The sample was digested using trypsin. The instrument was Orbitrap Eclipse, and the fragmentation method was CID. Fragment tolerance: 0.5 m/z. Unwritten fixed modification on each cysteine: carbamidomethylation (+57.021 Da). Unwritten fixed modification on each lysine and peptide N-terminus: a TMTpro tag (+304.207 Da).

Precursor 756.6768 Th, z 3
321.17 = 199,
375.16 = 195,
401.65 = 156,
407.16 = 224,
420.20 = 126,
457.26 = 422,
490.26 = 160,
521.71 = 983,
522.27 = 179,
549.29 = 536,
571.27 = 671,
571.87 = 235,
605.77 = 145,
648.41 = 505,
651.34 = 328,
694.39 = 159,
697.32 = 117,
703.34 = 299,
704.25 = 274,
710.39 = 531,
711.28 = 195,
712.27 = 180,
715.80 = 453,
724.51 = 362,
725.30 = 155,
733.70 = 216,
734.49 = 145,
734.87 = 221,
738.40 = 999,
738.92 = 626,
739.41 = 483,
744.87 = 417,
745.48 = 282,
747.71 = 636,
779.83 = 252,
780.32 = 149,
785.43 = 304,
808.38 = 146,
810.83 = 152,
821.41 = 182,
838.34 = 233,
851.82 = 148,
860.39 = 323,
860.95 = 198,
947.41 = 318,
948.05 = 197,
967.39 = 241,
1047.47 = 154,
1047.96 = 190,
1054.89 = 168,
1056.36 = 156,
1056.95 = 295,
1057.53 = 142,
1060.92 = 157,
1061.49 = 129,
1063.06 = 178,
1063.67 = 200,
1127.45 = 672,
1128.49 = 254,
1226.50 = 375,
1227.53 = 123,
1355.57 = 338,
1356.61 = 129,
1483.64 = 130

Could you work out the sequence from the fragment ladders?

Converting the precursor at m/z 756.6768 (3+) to neutral mass gives 2267.009 Da.

In the y series, reading runs from the C-terminus and begins at water plus a proton (19.018):
y(n) 375.16: +356.14 = residues left unassigned
y(n) 490.26: +115.10 = D
y(n) 710.39: +220.13 = a gap that may be G + Y (this step gives no order)
y(n) 838.34: +127.95 = Q
y(n) 967.39: +129.05 = E
y(n) 1127.45: +160.06 = C(+57.02)
y(n) 1226.50: +99.05 = V
y(n) 1355.57: +129.07 = E
y(n) 1483.64: +128.07 = Q
MH+ minus the last y ion: 784.38 = residues left unassigned

b series | from N-terminus | start H+ (1.007):
b1 420.20: +419.19 = D with the terminal +304.21
b2 549.29: +129.09 = E
b3 648.41: +99.12 = V
b4 785.43: +137.02 = H

That gives DEVHQEVCEQ<gap 220.13>D<gap 356.14>; these steps do not settle the rest.

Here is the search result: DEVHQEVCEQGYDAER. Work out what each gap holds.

220.13: GY, 220.085 by calculation
356.14: AER, 356.181 by calculation
Peptide mass: 2267.009 Da (calculated).

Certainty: 99%
Peak assignments: 375.16 (y3), 420.20 (b1), 457.26 (b5++), 490.26 (y4), 521.71 (b6++), 549.29 (b2), 571.27 (b7++), 648.41 (b3), 651.34 (b8++), 710.39 (y6), 711.28 (y6 M+1), 715.80 (b9++), 779.83 (b10++), 785.43 (b4), 808.38 (b11++), 810.83 (y13++), 821.41 (y7-NH3), 838.34 (y7), 860.39 (y14++), 947.41 (b13++), 967.39 (y8), 1047.47 (b15++), 1127.45 (y9), 1128.49 (y9 M+1), 1226.50 (y10), 1227.53 (y10 M+1), 1355.57 (y11), 1356.61 (y11 M+1), 1483.64 (y12)